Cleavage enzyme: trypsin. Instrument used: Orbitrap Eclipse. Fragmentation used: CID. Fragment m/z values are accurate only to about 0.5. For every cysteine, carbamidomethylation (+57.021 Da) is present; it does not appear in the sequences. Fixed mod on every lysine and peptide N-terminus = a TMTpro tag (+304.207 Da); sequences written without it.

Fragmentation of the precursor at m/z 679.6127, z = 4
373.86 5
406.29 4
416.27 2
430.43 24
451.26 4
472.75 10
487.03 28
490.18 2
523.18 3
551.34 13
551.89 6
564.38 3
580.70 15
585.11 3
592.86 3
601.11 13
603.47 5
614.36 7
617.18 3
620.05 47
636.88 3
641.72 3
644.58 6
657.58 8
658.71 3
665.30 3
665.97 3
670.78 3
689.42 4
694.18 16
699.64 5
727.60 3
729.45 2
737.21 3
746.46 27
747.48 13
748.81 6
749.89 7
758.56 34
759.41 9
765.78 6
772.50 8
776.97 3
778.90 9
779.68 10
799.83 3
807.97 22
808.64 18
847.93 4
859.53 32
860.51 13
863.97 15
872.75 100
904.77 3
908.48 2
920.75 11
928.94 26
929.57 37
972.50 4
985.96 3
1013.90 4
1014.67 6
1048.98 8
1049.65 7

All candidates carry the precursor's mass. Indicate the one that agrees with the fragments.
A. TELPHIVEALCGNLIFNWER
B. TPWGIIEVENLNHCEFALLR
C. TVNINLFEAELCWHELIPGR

TPWGIIEVENLNHCEFALLR, labeled B.

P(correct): 99%
Annotated peaks: {"b1+": 406.29, "b5++": 430.43, "b6++": 487.03, "b8++": 601.11, "y15+++": 620.05, "y10++": 636.88, "y16+++": 657.58, "b3+": 689.42, "y11++": 694.18, "b4+": 746.46, "b4+ 13C": 747.48, "y12++": 758.56, "b11++": 778.90, "y13++": 807.97, "b5+": 859.53, "b5+ 13C": 860.51, "y14++": 872.75, "b13++": 904.77, "y7+": 908.48, "y15++": 928.94, "b6+": 972.50, "b15++": 1048.98}